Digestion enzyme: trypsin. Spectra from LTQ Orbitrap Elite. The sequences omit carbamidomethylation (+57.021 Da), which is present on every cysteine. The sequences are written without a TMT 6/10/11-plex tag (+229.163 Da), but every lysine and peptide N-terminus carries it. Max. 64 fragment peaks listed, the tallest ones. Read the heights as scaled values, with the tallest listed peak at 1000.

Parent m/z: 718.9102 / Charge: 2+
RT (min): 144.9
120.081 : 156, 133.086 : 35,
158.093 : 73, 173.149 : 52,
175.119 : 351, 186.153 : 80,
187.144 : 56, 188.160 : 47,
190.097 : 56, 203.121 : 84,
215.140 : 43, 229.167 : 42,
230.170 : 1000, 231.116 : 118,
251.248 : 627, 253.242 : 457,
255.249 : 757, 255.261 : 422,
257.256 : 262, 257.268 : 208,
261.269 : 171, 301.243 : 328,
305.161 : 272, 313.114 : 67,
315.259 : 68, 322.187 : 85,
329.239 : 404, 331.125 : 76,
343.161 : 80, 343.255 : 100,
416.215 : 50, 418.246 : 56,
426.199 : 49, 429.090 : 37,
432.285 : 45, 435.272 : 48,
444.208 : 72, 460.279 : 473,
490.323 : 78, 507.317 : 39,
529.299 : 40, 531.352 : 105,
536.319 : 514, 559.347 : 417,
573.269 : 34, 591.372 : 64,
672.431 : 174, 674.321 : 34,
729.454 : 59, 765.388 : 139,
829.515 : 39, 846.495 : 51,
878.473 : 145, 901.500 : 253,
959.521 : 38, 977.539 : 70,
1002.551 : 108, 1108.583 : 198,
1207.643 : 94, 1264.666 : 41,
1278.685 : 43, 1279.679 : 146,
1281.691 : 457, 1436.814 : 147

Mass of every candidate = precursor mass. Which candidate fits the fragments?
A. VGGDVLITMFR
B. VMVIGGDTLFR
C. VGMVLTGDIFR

Best fit: B

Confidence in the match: 99%
Peaks accounted for: 230.170 whole tag, 536.319 y4, 460.279 b2, 559.347 b3, 329.239 b1, 175.119 y1, 301.243 a1, 305.161 y2-NH3, 901.500 b7, 1108.583 y10, 672.431 b4, 120.081 immonium F, 1436.814 p, 878.473 y8, 765.388 y7, 231.116 int(MV), 1002.551 b8, 531.352 a3, 322.187 y2, 203.121 int(MV-CO), 343.161 int(IGGD), 331.125 int(GGDT), 158.093 y1-NH3, 977.539 y9, 729.454 b5, 187.144 int(TL-CO), 418.246 y3-NH3, 435.272 y3, 432.285 a2, 215.140 int(TL)